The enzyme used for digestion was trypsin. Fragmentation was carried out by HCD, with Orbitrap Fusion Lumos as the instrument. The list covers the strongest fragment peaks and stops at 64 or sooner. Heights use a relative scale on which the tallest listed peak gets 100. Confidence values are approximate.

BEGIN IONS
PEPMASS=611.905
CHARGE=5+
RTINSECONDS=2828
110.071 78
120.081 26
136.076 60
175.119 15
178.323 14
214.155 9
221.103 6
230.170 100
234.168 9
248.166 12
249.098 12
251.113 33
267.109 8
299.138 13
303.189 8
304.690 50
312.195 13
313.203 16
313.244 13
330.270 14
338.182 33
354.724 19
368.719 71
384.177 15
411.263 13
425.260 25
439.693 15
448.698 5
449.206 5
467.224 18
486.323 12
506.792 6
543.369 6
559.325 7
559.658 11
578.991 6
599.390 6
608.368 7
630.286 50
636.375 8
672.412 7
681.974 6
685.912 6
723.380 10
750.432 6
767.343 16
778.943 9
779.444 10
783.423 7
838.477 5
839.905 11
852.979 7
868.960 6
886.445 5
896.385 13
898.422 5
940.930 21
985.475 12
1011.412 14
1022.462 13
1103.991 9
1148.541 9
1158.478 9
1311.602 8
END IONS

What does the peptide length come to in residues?
Residues: 19.

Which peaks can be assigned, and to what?
110.071 immonium H | 120.081 immonium F | 136.076 immonium Y | 175.119 y1 | 230.170 tag ion | 249.098 int(EH-H2O) | 251.113 b2 | 267.109 int(EH) | 304.690 b3²⁺ | 338.182 y2 | 368.719 b4²⁺ | 384.177 y5²⁺ | 425.260 b5²⁺ | 439.693 y6-H2O²⁺ | 448.698 y6²⁺ | 449.206 y3-H2O | 467.224 y3 | 486.323 int(K(tmt)Q) | 506.792 b6²⁺ | 578.991 b10³⁺ | 608.368 b3 | 630.286 y4 | 681.974 y13³⁺ | 767.343 y5 | 783.423 int(DK(tmt)YF) | 839.905 y10²⁺ | 896.385 y6 | 940.930 y12²⁺ | 1011.412 y7 | 1022.462 y13²⁺ | 1103.991 y14²⁺ | 1158.478 y8

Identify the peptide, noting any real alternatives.
  (ac)-AHK(tmt)QIYYSDK(tmt)YFDEHYEYR | high

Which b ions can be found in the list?
b2, b3, b4, b5, b6 and b10.

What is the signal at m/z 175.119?
Ion: y1. m/z: 175.119. Corresponds to the last residue (R), charge 1+.

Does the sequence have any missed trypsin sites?
Cleavage did not occur after K3 and K10; the total is 2.

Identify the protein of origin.
Cyclin-dependent kinases regulatory subunit 2 (CKS2, P33552), residues 2 to 20.